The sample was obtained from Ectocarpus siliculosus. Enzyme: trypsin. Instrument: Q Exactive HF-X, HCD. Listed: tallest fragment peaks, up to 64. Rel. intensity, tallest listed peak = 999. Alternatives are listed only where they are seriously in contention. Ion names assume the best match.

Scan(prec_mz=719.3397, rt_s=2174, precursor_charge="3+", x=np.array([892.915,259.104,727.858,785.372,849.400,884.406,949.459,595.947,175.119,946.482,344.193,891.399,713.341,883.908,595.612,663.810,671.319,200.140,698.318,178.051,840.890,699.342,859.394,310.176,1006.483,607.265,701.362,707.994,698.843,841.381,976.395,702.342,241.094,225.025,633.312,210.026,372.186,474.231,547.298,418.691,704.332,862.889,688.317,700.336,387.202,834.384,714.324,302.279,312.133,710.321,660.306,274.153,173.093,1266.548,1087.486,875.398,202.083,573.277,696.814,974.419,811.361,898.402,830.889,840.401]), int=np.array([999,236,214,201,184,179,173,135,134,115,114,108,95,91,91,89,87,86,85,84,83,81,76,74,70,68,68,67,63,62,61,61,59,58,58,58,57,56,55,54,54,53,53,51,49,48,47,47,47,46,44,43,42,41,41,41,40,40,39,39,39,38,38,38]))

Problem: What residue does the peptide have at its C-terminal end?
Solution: The residue is arginine (R).

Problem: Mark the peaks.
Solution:
ion	m/z
y1	175.119
internal SN	202.083
b3-H2O	241.094
b3	259.104
a4	344.193
b4	372.186
internal ESR(me)	387.202
y6++	418.691
y9++	607.265
y15+++	633.312
y10++	663.810
y16+++	671.319
y17+++	700.336
precursor-H2O+++	713.341
y11++	727.858
y12++	785.372
y13-H2O++	840.401
y13-NH3++	840.890
y13++	849.400
y14-H2O++	883.908
y14-NH3++	884.406
y14++	892.915
y15++	949.459
y16++	1006.483

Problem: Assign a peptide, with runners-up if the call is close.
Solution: {"GSNISQDKIFTEC(cam)DESR(me)R": 0.90}